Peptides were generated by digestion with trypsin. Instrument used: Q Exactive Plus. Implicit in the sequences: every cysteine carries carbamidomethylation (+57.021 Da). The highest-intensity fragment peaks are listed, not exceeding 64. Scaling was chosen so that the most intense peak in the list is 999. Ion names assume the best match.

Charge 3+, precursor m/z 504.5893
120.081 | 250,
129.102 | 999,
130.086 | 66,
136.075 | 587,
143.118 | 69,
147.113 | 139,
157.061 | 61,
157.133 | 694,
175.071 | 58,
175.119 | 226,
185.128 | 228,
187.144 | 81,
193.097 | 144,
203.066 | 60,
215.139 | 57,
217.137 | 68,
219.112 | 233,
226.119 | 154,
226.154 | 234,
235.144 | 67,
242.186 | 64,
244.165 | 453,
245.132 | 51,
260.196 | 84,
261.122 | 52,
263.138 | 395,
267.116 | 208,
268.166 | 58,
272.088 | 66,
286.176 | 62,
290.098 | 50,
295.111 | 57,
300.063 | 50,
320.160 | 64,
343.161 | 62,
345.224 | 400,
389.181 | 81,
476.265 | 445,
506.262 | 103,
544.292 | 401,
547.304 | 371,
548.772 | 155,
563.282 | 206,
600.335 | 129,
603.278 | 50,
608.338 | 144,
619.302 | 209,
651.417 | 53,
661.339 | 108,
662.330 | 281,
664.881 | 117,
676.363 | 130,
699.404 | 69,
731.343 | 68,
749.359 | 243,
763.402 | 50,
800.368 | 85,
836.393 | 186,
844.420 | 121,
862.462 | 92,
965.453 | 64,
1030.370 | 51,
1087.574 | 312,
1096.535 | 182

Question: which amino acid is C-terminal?
R, arginine.

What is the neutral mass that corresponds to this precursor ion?
Computed: 1510.746 Da. Method: (m/z − 1.00728) × 3.

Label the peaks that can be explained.
y1+ +R (175.119), y3+ +GL (345.224), y4+ +M (476.265), y5+ +A (547.304), y6+ +D (662.330), y7+ +S (749.359), y8+ +S (836.393), b4+ (506.262), b5+ +G (563.282), b6+ +L (676.363), b7+ +S (763.402), b9+ +SD (965.453), y7-H2O+ (731.343), b2-H2O+ (226.119), b3-H2O+ (389.181), SSD-H2O internal (272.088), SSD internal (290.098), YVG internal (320.160), imm. Y (136.075)

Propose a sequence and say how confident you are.
DKYVGLSSDAMGLR, probability 0.99
Probably mixed in: ALIKPQYVDQIPK (3+), giving y1+ (147.113), b2+ (185.128), y2+ (244.165), y5+ (600.335), b6+ (651.417), y6+ (699.404), y7+ (862.462), y9+ (1087.574)